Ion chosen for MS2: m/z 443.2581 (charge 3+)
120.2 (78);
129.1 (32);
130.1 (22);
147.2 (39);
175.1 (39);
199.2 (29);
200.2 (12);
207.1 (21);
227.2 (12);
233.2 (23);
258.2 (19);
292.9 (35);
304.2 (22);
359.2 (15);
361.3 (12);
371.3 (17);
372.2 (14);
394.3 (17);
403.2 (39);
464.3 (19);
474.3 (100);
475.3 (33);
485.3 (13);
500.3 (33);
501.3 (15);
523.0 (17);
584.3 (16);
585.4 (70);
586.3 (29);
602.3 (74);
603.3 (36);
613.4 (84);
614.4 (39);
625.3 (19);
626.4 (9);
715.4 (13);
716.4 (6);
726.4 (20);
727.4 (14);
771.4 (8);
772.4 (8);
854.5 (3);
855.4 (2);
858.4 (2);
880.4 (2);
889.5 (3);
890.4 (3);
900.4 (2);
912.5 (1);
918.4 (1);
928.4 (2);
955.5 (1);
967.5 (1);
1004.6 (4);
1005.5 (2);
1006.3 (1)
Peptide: KEELLIQAVER
Conf.: secure, 99%
Modifications: none
Chemical formula: C58H102N16O19
Monoisotopic mass: 1326.7507 Da
Explained intensity: 49%
Bond coverage: 8 of 10
From protein: ESF1 homolog (Esf1, Q3V1V3)
Organism: Mus musculus
Measured neutral mass: 1326.752 Da
Peak labels: y1 = 175.1, y2 = 304.2, y3 = 403.2, y4 = 474.3, y5 = 602.3, y6 = 715.4, b2 = 258.2, b4 = 500.3, b5 = 613.4, b6 = 726.4, b7 = 854.5, y5-H2O = 584.3, a3 = 359.2, y4 iso1 = 475.3, y5 iso1 = 603.3, b5 iso1 = 614.4, y6 iso1 = 716.4, b7 iso1 = 855.4

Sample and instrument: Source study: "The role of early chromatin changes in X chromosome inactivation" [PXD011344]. The sample is from Mus musculus. Sample conditions: strain: TX1072 female embryonic stem cell line or derived clone; material: embryonic stem cell nuclear extract; extract: anti-FLAG immunoprecipitation, on-bead digest. Peptides were produced with trypsin as the protease. Precursors were fragmented using HCD; instrument: Orbitrap Fusion. Fragment tolerance: 0.5 m/z.